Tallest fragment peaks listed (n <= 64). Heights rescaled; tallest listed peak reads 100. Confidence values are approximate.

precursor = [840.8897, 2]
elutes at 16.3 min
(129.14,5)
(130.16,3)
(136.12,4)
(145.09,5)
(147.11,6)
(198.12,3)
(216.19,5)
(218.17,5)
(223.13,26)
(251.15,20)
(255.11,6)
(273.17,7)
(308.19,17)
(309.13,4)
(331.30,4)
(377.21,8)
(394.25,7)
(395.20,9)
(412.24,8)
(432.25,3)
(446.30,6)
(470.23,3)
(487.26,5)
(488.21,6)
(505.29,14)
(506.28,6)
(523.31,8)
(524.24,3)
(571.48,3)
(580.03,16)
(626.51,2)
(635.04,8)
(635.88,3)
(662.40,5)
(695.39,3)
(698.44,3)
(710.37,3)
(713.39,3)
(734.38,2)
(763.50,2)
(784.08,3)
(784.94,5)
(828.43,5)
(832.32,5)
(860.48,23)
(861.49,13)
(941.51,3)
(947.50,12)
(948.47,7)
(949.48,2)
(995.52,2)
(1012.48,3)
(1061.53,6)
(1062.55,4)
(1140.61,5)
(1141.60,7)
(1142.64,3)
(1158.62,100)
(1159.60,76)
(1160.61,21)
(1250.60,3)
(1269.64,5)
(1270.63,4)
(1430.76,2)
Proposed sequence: SYGSQPNSPTSEDLAK (0.99)
Elemental formula: C70H109N19O29
Precursor error: +0.6 ppm
Bonds covered: 13 of 15
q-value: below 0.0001
Protein match: Cingulin-like protein 1 (Cgnl1, Q6AW69)
Location: 196-211
Protein's organism: Mus musculus
Observed mass: 1679.765 Da
Order not fixed by the main ion series: S1-Y2, S11-E12
Explained peaks:
mz,ion
1158.62,y(11)+
1159.60,y(11)+ iso1
223.13,a(2)+
860.48,y(8)+
251.15,b(2)+
308.19,b(3)+
580.03,y(11)++
505.29,b(5)-H2O+
861.49,y(8)+ iso1
947.50,y(9)+
395.20,b(4)+
523.31,b(5)+
377.21,b(4)-H2O+
948.47,y(9)+ iso1
1141.60,y(11)-NH3+
1061.53,y(10)+
147.11,y(1)+
446.30,y(4)+
218.17,y(2)+
129.14,y(1)-H2O+
662.40,y(6)+
1269.64,y(12)-NH3+
1140.61,y(11)-H2O+
331.30,y(3)+
1270.63,y(12)-NH3+ iso1
136.12,immonium Y
1062.55,y(10)+ iso1
1142.64,y(11)-NH3+ iso1
524.24,b(5)+ iso1
734.38,b(7)+
763.50,y(7)+
1430.76,y(14)+

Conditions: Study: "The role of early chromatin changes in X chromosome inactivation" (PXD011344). Material from Mus musculus was analysed. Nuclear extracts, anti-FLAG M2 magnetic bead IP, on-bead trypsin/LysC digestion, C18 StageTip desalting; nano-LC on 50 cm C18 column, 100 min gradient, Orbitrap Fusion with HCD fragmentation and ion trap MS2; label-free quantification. Recorded for this sample: strain: TX1072 female embryonic stem cell line or derived clone; material: embryonic stem cell nuclear extract; extract: anti-FLAG immunoprecipitation, on-bead digest. Protease for the digest: trypsin. The peptide ions were fragmented by HCD; the mass spectrometer was Orbitrap Fusion. Fragment masses are of low resolution, good to about 0.5 m/z.